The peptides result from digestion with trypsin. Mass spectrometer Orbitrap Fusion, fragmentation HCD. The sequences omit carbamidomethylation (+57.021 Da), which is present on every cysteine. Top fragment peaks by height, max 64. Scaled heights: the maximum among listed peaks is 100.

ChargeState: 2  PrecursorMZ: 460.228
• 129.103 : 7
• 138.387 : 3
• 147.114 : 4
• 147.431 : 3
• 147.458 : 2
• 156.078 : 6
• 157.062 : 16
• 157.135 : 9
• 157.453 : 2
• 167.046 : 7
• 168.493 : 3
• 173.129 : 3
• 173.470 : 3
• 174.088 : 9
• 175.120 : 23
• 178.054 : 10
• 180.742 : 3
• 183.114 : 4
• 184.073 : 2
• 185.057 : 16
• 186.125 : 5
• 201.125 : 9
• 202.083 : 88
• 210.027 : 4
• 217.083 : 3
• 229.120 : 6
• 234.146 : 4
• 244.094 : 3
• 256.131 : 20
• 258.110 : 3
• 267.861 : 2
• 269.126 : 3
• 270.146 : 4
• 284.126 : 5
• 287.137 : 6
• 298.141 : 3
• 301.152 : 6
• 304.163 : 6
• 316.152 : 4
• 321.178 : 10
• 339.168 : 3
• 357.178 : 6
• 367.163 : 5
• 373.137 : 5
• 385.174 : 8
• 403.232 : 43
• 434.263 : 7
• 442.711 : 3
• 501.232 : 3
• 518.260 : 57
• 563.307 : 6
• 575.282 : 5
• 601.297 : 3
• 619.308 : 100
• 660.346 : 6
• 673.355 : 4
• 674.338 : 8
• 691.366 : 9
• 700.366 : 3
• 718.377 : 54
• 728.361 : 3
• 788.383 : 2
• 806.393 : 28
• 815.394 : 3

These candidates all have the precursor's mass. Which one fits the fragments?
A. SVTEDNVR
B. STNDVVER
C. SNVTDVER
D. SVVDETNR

C
Match counts for b and y ions: 1 for A, 3 for B, 8 for C and 1 for D.

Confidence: 0.99
Identified fragments:
173.129: int(VT-CO)
174.088: a2
175.120: y1
183.114: int(VT-H2O)
184.073: b2-H2O
185.057: b2-NH3
201.125: int(VT)
202.083: b2
217.083: int(TD)
229.120: int(VE)
284.126: b3-NH3
287.137: y2-NH3
298.141: int(VTD-H2O)
301.152: b3
304.163: y2
316.152: int(VTD)
385.174: b4-NH3
403.232: y3
501.232: y4-NH3
518.260: y4
601.297: y5-H2O
619.308: y5
700.366: y6-H2O
718.377: y6
815.394: y7-NH3